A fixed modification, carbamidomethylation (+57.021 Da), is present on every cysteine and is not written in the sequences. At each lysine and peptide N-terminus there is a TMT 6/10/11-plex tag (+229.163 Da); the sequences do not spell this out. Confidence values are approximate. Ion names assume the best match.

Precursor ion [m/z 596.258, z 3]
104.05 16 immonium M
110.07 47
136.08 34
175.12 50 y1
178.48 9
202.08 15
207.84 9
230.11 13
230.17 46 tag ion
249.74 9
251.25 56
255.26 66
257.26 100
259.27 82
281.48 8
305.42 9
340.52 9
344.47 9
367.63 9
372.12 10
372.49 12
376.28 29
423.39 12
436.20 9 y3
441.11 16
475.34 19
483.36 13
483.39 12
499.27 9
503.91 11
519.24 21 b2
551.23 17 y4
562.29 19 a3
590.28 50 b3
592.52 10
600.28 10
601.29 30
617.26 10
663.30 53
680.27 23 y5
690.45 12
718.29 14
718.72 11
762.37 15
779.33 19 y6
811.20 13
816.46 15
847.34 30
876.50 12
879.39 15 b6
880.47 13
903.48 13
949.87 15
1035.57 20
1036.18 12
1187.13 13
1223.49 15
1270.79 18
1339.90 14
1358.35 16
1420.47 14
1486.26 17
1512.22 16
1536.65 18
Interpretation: ECAMTGEVEDTCR, 0.99
PTMs: only the fixed ones
Chemical formula: C66[13C]4H116N19[15N]O28S3
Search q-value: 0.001
Protein match: Protein sleepless (MGAL_10B075248, A0A8B6EIQ6)
Position in protein: 79-91
Taxon: Mytilus galloprovincialis
Order not fixed by the main ion series: E1-C2, M4-G6, T11-C12

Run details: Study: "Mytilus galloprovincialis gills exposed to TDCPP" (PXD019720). Biological source: Mytilus galloprovincialis. Sample conditions: run type: fraction series; material: gills; mixed conditions: control, solvent control (acetone) and TDCPP 10 µg/L at 7 and 28 days; extract: high pH reversed-phase peptide fraction; fraction: fraction 1. Peptides were generated by digestion with trypsin. The instrument used was LTQ Orbitrap Elite.